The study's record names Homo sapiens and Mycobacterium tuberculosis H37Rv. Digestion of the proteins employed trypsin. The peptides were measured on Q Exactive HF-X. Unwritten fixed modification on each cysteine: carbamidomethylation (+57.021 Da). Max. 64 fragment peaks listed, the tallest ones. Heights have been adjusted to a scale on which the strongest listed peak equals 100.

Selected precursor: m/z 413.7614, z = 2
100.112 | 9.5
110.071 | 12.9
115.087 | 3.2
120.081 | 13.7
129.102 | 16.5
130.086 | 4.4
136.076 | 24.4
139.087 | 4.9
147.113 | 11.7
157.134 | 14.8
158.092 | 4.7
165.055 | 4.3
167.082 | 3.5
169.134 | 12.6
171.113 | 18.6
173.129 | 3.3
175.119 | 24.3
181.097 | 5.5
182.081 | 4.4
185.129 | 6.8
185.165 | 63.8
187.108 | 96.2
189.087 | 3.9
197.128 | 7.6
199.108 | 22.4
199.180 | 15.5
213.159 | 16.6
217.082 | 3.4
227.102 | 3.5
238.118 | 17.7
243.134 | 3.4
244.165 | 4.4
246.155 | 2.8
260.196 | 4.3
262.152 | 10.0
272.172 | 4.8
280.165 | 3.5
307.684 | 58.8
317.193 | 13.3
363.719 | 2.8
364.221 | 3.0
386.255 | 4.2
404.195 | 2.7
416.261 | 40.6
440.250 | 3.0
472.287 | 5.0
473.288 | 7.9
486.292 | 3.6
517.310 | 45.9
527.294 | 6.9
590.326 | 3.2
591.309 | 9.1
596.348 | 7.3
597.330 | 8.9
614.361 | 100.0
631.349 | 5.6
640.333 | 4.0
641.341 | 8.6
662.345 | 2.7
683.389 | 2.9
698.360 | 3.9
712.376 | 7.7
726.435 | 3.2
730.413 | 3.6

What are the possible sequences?
VIPTVAAR, firm, 99%

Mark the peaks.
y1-NH3 (158.092), int(VA) (171.113), y1 (175.119), int(PT-H2O) (181.097), a2 (185.165), int(PT) (199.108), b2 (213.159), y2 (246.155), y6^2 (307.684), y3 (317.193), y7^2 (364.221), y4 (416.261), int(PTVAA) (440.250), y5 (517.310), y6-H2O (596.348), y6-NH3 (597.330), y6 (614.361)

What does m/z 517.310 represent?
The peak at m/z 517.310 is y5: the last 5 residues (TVAAR), charge 1+.

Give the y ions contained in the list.
y1, y2, y3, y4, y5, y6 and y7.

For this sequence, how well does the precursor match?
The theoretical value, m/z 413.7609, yields a relative error of +1.2 ppm.

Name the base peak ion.
m/z: 614.361 | Ion: y6 | Description: the last 6 residues (PTVAAR), charge 1+